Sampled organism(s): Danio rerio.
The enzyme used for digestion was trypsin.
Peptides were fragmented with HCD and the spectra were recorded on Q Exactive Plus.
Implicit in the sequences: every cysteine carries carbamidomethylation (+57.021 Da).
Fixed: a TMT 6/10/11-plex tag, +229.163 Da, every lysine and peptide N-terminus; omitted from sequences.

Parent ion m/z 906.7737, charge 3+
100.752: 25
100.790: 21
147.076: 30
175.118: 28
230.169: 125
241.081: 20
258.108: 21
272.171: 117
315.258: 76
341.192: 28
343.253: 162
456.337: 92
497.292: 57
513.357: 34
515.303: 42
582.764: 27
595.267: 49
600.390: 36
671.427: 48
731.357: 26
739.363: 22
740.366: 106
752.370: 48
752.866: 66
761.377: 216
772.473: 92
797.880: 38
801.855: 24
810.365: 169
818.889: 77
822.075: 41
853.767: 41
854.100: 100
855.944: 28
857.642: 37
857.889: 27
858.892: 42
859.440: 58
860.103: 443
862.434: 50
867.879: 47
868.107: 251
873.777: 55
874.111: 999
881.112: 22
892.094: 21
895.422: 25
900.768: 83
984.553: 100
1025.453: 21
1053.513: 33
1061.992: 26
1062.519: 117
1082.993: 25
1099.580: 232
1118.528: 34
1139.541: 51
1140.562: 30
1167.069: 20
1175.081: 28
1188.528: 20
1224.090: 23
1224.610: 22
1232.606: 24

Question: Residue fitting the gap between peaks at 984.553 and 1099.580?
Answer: The peaks are 115.027 apart, matching aspartate (D) with residue mass 115.027.

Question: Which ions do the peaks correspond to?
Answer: y1 175.118; y2 272.171; y4 595.267; y9(2+) 582.764; y13(2+) 810.365; y14(2+) 867.879; y21(2+) 1188.528; b1 343.253; b2 456.337; b3 513.357; b4 600.390; b5 671.427; b6 772.473; b8 984.553; b9 1099.580; b14(2+) 855.944; b18(2+) 1062.519; b19(2+) 1140.562; y3-H3PO4 341.192; y4-H3PO4 497.292; y13-H3PO4(2+) 761.377; y13-NH3(2+) 801.855; y14-H3PO4(2+) 818.889; y20-H3PO4(2+) 1082.993; y21-H3PO4(2+) 1139.541; b18-H2O(2+) 1053.513; b20-H3PO4(2+) 1175.081; a1 315.258; p-H3PO4(3+) 874.111; p-H2O(3+) 900.768; internal QE 258.108; whole tag 230.169

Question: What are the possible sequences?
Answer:
#1 ILGSATPDDTPQERPNSDRS[Phospho]PR - 0.95
#2 ILGSATPDDTPQERPNS[Phospho]DRSPR - 0.05